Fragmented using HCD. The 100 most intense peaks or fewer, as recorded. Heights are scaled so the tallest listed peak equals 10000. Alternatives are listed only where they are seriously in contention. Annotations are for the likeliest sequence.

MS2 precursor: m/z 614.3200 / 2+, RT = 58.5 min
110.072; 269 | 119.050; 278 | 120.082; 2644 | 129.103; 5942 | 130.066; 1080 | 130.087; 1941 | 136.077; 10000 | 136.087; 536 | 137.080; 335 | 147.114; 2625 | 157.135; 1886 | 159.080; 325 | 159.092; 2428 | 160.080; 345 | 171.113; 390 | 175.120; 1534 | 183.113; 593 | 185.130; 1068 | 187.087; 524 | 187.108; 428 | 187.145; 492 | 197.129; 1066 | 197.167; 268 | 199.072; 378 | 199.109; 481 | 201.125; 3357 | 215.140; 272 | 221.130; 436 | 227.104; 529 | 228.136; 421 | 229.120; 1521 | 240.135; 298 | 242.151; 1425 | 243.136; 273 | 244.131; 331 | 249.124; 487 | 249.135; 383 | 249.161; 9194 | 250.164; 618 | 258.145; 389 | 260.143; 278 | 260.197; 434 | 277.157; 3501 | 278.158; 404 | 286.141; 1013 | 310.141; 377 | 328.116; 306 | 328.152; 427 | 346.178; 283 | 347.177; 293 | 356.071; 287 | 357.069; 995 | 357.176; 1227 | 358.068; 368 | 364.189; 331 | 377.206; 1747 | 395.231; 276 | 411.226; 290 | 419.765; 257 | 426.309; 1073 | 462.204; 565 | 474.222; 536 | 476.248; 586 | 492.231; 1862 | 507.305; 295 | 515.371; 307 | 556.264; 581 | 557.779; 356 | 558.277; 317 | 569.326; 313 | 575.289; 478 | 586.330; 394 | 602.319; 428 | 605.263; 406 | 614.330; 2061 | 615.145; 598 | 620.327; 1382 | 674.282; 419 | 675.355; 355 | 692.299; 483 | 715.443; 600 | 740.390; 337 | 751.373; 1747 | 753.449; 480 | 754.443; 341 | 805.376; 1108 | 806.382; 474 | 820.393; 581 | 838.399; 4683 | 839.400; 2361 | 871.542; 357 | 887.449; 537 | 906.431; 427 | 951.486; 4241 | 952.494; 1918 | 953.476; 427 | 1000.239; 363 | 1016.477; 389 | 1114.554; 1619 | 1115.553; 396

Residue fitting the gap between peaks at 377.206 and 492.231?
The separation is 115.025, consistent with aspartate (D) at residue mass 115.027.

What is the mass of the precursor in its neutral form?
From (m/z − 1.00728) × 2 we get 1226.625 Da.

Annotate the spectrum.
147.11 → y1
377.21 → y3
492.23 → y4
620.33 → y5
751.37 → y6
838.40 → y7
951.49 → y8
476.25 → y8++
1114.55 → y9
557.78 → y9++
277.16 → b2
129.10 → y1-H2O
130.09 → y1-NH3
258.15 → y2-H2O
474.22 → y4-H2O
602.32 → y5-H2O
820.39 → y7-H2O
249.16 → a2
183.11 → internal LS-H2O
201.13 → internal LS
244.13 → internal KD
260.14 → internal MK
346.18 → internal YLS-H2O
347.18 → internal SMK
364.19 → internal YLS
462.20 → internal SMKD
136.08 → immonium Y
137.08 → immonium Y M+1
250.16 → a2 M+1
278.16 → b2 M+1
558.28 → y9++ M+1
839.40 → y7 M+1
952.49 → y8 M+1
1115.55 → y9 M+1

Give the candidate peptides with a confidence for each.
LYLSMKDTEK
How sure: 0.99

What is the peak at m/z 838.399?
m/z 838.399: y7, the last 7 residues (SMKDTEK), charge 1+.